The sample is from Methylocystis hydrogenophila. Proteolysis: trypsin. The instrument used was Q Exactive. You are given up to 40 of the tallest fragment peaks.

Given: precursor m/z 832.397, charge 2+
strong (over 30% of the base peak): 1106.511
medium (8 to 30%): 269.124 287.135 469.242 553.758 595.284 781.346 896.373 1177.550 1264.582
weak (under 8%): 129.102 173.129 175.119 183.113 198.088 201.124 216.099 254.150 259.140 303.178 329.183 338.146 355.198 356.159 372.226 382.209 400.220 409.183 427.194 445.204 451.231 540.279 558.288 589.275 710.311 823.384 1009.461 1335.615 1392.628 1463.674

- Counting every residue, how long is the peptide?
  Peptide length = 16 residues.

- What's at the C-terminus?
  R, that is, arginine.

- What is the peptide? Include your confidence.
  LSAGASAPLDADYEQR
ID confidence: 99%

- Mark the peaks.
  173.13 a2, 175.12 y1, 183.11 b2-18, 198.09 internal SAG-18, 201.12 b2, 216.10 internal SAG, 254.15 b3-18, 287.14 internal SAGA, 303.18 y2, 329.18 b4, 372.23 a5, 382.21 b5-18, 400.22 b5, 469.24 b6-18, 540.28 b7-18, 553.76 y9^2+, 558.29 b7, 589.28 y10^2+, 595.28 y4, 710.31 y5, 781.35 y6, 896.37 y7, 1009.46 y8, 1106.51 y9, 1177.55 y10, 1264.58 y11, 1335.62 y12, 1392.63 y13, 1463.67 y14

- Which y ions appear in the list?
  y1, y2, y4, y5, y6, y7, y8, y9, y10, y11, y12, y13 and y14.